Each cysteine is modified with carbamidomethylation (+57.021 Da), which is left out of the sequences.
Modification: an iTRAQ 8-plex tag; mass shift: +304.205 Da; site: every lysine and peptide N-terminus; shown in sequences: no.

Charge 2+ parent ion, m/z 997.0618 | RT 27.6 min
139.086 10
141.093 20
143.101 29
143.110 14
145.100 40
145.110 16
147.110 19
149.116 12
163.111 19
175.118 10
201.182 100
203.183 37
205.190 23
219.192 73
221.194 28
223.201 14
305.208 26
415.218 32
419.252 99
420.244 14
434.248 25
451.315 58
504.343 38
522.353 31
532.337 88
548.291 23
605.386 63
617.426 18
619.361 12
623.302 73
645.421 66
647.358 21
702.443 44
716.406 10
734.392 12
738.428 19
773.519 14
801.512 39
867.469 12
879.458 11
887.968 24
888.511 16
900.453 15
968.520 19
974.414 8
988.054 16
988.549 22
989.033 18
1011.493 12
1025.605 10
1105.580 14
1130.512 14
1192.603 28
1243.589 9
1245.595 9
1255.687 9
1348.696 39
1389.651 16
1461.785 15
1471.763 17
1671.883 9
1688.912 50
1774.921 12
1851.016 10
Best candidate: NLIGVSHTESEAK - 99%
Modifications: only the fixed ones
Chemical formula: C72[13C]14H145N23[15N]2O28
Backbone bonds with an ion: 11 of 12
Order not fixed by the main ion series: S10-E11
Peak identities: b1+ = 419.252 | b2+ = 532.337 | b3+ = 645.421 | y1+ = 451.315 | b4+ = 702.443 | b5+ = 801.512 | y10+ = 1348.696 | a2+ = 504.343 | y2+ = 522.353 | y8+ = 1192.603 | precursor-NH3++ = 988.549 | y6+ = 968.520 | y4+ = 738.428 | a3+ = 617.426 | b11+ = 1471.763 | precursor-H2O++ = 988.054 | y11+ = 1461.785 | y7+ = 1105.580 | a5+ = 773.519 | y5+ = 867.469 | b7+ = 1025.605 | b9+ = 1255.687

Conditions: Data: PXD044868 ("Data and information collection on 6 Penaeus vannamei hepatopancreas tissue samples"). The biological source of the sample is Penaeus vannamei. Recorded for this sample: material: hepatopancreas; treatment: white spot syndrome virus infection; time: 12 h post infection. Proteins were proteolysed with trypsin. MS instrument: Q Exactive HF.